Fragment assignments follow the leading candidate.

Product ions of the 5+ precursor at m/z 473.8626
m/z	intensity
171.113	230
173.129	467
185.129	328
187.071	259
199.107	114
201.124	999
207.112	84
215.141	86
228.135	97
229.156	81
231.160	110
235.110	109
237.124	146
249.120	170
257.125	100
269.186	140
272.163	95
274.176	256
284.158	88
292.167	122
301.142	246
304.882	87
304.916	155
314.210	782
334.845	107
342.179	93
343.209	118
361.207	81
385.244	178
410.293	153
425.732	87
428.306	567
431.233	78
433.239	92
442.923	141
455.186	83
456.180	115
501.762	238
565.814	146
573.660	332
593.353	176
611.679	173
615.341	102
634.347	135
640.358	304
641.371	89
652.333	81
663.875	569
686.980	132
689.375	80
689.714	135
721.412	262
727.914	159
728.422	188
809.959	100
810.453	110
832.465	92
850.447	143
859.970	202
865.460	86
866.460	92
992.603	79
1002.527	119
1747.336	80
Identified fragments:
257.13: y2
652.33: y7
865.46: y9
433.24: y9++
1002.53: y10
501.76: y10++
334.85: y10+++
565.81: y11++
615.34: y12++
663.88: y13++
442.92: y13+++
727.91: y14++
859.97: y16++
573.66: y16+++
640.36: y18+++
689.38: y19+++
171.11: b2
272.16: a3
228.14: internal GIG
689.71: y19+++ iso1
728.42: y14++ iso1
866.46: y9 iso1
Shortlist:
#1 LGEFSLTYKPVKHGRPGIGATH, probability 99%
PTMs: none | Theoretical neutral mass: 2364.2702 Da | Precursor mass error: +2.7 ppm | Bond coverage: 12 of 21 | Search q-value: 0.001 | From protein: 40S ribosomal protein S15 (HERILL_LOCUS1329, A0A7R8YLZ1) | Position in protein: 118-139 | Taxon: Hermetia illucens | Measured neutral mass: 2364.277 Da | Stretches of unproven order: L1-G2, S5-L6, T7-Y8, G14-R15, P16-A20, T21-H22

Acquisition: Species of origin: Hermetia illucens. The study looks for antimicrobial peptides that black soldier fly larvae make when challenged with the sulfate-reducing bacterium Desulfovibrio vulgaris. Fifth-instar larvae injected with D. vulgaris were compared with untreated control larvae by peptidomics, and upregulated peptides were screened as antimicrobial candidates. Sample conditions: material: whole larvae; time: fifth-instar larvae, 24 h after challenge; treatment: untreated control; extract: 8 M urea lysate, ultrafiltration filtrate (peptides). Digestion: none; peptides measured without protease treatment. The measurements used Q Exactive HF-X as the mass spectrometer and HCD for fragmentation.